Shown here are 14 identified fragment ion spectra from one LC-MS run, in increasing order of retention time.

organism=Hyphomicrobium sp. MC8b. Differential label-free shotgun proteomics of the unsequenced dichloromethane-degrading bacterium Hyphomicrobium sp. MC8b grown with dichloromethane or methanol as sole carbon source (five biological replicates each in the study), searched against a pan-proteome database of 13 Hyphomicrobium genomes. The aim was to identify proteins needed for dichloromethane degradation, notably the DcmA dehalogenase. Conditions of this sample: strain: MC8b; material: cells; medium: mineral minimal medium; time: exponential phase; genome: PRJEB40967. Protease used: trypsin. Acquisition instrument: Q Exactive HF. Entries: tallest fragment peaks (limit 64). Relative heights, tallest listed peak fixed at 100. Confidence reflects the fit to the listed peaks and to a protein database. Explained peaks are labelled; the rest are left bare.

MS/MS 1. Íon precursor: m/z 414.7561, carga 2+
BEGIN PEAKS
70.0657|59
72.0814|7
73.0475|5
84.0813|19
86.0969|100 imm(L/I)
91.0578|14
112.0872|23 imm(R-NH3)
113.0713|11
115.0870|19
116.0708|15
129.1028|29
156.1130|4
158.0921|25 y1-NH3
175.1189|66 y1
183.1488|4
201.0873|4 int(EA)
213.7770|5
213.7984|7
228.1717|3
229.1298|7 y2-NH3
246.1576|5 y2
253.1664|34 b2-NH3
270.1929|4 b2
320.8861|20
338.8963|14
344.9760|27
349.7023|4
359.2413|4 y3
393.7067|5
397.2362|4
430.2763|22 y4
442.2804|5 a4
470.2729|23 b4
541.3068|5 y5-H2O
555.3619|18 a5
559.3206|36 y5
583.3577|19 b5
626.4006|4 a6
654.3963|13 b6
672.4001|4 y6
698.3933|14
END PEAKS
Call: RLEAIAR
Confidence: very high
Backbone bonds with an ion: 6 of 6

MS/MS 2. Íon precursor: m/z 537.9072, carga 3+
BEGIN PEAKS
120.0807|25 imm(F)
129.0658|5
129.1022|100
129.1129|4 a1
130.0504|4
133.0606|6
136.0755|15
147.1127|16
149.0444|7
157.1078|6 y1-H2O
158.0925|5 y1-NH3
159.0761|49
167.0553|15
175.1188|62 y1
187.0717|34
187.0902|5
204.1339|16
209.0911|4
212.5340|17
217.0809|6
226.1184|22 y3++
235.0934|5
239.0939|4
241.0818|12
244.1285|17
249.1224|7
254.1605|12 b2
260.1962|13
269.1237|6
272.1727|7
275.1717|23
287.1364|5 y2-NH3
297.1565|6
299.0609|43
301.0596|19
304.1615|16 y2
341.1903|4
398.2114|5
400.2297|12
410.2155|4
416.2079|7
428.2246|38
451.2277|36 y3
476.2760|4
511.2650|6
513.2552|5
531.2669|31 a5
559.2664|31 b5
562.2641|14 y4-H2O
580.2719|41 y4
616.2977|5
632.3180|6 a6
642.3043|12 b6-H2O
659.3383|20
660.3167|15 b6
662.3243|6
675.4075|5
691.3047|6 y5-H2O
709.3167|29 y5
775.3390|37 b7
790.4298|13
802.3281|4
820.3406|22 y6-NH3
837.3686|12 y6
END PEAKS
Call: RPASM[+15.9949]TDQEEFER
Confidence: high
Other possibilities: RP[+15.9949]ASMTDQEEFER (very low)
Backbone bonds with an ion: 9 of 12
Source protein: Glutamate synthase [NADPH] large chain (SAMN04488557_0569, A0A1I7MWJ5)

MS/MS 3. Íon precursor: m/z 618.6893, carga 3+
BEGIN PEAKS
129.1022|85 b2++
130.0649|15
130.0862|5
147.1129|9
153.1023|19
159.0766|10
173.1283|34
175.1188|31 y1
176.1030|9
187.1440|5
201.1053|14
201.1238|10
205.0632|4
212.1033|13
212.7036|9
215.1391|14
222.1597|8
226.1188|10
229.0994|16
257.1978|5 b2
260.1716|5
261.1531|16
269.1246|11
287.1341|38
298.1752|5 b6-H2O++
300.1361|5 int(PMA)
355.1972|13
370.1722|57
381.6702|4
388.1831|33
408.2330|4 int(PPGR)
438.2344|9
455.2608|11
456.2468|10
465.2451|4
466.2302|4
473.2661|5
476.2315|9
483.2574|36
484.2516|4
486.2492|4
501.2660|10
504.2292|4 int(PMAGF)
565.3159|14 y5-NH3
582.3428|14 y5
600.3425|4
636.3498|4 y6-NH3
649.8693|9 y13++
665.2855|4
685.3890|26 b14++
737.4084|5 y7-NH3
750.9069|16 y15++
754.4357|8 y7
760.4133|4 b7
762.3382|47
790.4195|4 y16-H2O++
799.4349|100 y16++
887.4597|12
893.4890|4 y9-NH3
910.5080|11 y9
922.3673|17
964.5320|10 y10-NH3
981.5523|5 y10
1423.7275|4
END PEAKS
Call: KKPMAGFIAGVTAPPGRR
Confidence: very high
Backbone bonds with an ion: 10 of 17
Source protein: Succinate--CoA ligase [ADP-forming] subunit alpha (sucD, A0A1I7NSG6)

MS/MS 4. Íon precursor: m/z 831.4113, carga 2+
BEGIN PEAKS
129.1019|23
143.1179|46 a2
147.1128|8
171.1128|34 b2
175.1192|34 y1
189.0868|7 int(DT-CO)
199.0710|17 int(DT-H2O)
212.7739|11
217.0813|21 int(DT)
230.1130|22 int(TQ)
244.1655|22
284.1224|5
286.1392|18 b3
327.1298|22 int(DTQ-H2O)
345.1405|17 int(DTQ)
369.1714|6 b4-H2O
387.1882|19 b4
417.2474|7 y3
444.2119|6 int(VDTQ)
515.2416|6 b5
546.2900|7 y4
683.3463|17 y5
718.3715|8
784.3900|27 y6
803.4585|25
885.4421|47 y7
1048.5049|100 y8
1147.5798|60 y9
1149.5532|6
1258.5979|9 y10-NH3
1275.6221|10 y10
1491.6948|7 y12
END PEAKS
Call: AVDTQVYTTHEIER
Confidence: very high
Backbone bonds with an ion: 11 of 13
Source protein: 3-isopropylmalate dehydrogenase (leuB, N0B7P7)

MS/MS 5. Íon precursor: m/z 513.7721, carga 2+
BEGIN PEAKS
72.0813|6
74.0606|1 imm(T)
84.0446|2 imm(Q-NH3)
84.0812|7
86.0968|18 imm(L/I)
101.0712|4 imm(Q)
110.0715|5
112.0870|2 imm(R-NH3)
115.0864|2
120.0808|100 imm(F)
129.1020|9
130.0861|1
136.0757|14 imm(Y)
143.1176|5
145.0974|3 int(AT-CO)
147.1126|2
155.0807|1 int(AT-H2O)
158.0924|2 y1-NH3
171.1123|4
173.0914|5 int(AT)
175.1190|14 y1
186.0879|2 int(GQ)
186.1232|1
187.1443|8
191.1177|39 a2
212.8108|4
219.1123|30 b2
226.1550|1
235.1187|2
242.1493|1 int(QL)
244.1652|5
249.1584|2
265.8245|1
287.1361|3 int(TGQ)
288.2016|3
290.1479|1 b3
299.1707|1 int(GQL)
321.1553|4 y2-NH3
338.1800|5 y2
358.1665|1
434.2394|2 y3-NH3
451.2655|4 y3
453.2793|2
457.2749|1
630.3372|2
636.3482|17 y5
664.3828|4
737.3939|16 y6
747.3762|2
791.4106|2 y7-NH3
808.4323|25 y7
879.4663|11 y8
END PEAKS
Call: FAATGQLYR
Confidence: very high
Backbone bonds with an ion: 7 of 8
Source protein: Isoleucine--tRNA ligase (ileS, N0BEV1)

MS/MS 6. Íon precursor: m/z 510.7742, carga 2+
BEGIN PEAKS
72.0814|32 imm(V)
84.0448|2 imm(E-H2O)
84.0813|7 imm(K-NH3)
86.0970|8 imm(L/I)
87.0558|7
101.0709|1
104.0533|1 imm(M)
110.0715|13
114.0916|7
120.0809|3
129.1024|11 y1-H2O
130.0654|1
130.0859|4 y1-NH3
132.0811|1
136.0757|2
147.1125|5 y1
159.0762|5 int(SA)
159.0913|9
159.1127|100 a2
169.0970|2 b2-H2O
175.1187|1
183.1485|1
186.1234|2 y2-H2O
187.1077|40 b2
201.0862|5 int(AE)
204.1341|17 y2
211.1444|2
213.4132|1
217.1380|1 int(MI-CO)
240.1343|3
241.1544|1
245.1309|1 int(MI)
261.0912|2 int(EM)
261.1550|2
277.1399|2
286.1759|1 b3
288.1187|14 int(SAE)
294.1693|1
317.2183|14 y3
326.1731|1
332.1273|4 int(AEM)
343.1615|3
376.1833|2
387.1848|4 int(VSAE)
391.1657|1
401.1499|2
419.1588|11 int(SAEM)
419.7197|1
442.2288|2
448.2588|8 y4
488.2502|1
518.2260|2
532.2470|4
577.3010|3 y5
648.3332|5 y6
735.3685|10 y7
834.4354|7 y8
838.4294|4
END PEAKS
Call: SVVSAEMIGK
Confidence: very high
Backbone bonds with an ion: 8 of 9
Source protein: Fis family two component sigma-54 specific transcriptional regulator (HYPDE_30318, N0B417)

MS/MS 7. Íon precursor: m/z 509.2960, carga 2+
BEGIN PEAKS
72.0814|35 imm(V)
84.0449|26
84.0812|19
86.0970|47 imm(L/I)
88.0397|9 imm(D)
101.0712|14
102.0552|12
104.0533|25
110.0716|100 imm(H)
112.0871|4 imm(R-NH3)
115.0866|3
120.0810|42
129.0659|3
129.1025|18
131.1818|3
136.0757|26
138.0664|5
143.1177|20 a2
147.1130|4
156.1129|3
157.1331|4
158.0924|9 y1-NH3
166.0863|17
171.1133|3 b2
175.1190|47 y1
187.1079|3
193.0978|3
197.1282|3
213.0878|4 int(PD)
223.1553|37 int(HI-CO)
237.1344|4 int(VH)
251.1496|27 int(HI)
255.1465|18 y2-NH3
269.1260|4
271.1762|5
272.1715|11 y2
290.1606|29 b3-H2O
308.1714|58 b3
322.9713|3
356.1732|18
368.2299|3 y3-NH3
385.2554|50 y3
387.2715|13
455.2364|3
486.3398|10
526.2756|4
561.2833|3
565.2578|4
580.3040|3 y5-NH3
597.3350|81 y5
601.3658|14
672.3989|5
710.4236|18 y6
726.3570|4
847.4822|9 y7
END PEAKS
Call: AVHIPDLPR
Confidence: very high
Backbone bonds with an ion: 6 of 8
Source protein: Cobaltochelatase subunit CobT (SAMN04488557_3144, A0A1I7NS18)

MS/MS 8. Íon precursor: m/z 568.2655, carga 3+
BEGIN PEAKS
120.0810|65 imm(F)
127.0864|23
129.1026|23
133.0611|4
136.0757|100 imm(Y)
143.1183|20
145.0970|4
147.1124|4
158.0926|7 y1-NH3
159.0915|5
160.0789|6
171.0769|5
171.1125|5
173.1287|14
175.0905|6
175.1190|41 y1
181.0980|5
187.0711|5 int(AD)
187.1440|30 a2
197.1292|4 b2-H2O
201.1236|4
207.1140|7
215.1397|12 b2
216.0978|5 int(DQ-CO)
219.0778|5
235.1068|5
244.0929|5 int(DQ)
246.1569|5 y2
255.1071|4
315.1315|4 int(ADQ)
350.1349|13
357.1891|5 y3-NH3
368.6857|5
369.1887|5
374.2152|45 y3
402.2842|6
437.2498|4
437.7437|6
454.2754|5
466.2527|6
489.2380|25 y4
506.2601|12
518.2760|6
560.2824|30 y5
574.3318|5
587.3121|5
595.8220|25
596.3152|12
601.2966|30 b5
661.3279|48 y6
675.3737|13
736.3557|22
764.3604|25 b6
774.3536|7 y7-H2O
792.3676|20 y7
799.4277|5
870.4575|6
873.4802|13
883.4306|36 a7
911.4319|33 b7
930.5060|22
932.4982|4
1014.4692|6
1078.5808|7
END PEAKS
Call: TLDRDYFMTADQAR
Confidence: very high
Backbone bonds with an ion: 10 of 13

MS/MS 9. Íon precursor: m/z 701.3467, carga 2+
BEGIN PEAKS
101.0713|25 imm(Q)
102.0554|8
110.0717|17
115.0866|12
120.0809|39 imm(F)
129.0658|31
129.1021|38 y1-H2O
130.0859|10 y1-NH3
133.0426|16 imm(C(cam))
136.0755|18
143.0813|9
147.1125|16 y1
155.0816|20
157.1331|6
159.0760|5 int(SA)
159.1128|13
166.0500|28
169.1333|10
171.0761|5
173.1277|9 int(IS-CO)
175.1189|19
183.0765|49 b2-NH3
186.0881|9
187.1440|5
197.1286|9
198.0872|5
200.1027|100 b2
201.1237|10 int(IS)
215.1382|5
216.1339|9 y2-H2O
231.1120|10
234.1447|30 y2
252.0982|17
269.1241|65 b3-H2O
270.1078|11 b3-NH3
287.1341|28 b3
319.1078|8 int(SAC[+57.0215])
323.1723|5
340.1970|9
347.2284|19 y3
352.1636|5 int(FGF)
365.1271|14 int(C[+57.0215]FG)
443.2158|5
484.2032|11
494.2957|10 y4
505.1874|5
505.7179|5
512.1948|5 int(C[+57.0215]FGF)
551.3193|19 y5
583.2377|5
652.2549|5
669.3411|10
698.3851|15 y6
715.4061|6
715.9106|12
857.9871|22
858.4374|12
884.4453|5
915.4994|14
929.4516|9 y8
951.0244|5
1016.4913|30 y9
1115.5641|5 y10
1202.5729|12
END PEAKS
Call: AQSVSAC[+57.0215]FGFISK
Confidence: very high
Backbone bonds with an ion: 10 of 12
Source protein: GYF domain-containing protein (HYPDE_37828, N0BAE1)

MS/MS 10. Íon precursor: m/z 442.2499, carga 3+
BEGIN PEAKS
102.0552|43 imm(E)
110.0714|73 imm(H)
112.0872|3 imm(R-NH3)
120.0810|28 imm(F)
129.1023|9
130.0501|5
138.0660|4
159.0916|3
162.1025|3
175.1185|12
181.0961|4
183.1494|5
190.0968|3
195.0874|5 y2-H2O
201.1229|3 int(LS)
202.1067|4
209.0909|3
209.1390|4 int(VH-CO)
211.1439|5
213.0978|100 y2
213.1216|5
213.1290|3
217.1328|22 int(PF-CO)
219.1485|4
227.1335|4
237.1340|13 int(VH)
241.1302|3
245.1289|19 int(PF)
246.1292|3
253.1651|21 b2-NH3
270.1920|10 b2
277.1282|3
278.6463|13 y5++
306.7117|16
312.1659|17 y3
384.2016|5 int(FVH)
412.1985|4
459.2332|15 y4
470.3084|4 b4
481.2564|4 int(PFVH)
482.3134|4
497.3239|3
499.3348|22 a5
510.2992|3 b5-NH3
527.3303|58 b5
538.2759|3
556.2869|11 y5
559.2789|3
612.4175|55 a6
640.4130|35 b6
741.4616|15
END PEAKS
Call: LRLSGLEPFVHG
Confidence: very high
Backbone bonds with an ion: 8 of 11

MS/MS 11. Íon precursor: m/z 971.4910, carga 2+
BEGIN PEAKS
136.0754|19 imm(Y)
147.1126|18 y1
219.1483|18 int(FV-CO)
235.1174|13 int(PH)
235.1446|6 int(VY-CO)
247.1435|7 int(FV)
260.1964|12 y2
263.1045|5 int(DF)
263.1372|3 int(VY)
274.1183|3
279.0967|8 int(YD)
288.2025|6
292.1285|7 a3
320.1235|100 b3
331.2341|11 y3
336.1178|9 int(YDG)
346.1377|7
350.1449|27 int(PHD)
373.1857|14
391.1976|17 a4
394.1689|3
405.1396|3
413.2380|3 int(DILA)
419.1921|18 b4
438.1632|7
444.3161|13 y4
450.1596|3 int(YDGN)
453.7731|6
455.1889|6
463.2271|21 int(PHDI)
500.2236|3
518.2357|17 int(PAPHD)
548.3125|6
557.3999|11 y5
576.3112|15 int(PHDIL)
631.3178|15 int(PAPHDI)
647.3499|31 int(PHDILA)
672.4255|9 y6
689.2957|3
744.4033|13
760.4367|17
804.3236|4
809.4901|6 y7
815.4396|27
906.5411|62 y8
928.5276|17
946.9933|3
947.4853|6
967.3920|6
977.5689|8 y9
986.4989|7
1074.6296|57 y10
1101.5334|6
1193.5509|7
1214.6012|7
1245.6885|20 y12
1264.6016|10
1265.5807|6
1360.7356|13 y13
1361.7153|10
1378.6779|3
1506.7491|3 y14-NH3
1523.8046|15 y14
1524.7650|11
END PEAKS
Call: GDFVYDGNPAPHDILAIK
Confidence: very high
Backbone bonds with an ion: 14 of 17

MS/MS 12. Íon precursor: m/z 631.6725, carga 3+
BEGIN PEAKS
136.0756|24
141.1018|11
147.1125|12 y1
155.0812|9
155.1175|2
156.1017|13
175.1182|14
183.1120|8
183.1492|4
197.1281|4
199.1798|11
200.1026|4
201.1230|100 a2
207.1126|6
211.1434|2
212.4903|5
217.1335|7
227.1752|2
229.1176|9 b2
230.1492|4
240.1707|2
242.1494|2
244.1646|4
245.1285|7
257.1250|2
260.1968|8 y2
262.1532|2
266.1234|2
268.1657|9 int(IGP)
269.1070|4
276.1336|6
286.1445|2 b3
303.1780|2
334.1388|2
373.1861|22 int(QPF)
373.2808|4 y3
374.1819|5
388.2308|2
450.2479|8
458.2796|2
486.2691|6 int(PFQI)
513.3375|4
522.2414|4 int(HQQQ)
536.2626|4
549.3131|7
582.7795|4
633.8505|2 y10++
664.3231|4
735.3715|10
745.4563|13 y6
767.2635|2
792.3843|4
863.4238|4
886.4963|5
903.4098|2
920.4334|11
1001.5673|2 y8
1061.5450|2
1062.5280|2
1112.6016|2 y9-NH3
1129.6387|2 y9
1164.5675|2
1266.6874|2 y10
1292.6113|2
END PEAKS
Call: DIGPLMHQQQPFQILK
Confidence: very high
Backbone bonds with an ion: 9 of 15
Source protein: 30S ribosomal protein S1 (SAMN04488557_0384, A0A1I7MV01)

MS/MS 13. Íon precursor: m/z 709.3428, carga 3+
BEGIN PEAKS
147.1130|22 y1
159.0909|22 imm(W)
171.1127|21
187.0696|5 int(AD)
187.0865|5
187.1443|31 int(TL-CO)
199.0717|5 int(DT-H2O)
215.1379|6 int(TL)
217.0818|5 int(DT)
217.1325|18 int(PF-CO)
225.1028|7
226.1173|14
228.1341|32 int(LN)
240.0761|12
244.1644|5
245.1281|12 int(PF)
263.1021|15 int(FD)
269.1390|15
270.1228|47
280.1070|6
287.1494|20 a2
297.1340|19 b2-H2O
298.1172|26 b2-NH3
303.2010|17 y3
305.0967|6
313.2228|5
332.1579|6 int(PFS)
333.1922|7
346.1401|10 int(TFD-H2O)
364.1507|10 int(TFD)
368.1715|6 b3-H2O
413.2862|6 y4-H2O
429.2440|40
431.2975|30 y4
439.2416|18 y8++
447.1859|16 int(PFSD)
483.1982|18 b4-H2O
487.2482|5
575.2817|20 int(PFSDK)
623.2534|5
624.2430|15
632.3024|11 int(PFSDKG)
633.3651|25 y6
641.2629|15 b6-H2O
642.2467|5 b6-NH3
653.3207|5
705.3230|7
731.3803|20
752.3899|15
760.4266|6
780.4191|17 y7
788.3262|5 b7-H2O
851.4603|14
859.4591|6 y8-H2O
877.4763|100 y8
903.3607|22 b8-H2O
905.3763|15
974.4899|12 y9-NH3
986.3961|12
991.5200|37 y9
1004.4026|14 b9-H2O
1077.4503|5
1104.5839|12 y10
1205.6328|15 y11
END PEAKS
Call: QWADGTFDTLNPFSDKGVK
Confidence: very high
Backbone bonds with an ion: 9 of 18
Source protein: Family 5 extracellular solute-binding protein (HYPDE_37418, N0BGA0)

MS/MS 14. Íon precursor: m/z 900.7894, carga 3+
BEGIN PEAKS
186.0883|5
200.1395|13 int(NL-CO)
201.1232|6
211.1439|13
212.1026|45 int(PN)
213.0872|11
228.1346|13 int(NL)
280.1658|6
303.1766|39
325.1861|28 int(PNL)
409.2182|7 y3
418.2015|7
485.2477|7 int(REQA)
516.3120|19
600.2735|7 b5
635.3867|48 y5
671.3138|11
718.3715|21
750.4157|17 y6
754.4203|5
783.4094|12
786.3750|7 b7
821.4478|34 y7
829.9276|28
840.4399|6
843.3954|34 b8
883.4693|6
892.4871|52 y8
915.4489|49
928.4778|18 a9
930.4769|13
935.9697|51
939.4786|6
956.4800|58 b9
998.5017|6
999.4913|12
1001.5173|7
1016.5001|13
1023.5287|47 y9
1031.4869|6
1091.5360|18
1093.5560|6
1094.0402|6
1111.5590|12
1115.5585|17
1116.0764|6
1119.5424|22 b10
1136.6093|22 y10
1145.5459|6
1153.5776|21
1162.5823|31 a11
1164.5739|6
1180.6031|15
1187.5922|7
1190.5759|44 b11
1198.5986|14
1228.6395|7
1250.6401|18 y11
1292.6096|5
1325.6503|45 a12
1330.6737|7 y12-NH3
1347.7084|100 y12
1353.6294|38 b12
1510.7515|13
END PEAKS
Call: DREQASVGLYAYPNLMAADILAYR
Confidence: very high
Backbone bonds with an ion: 15 of 23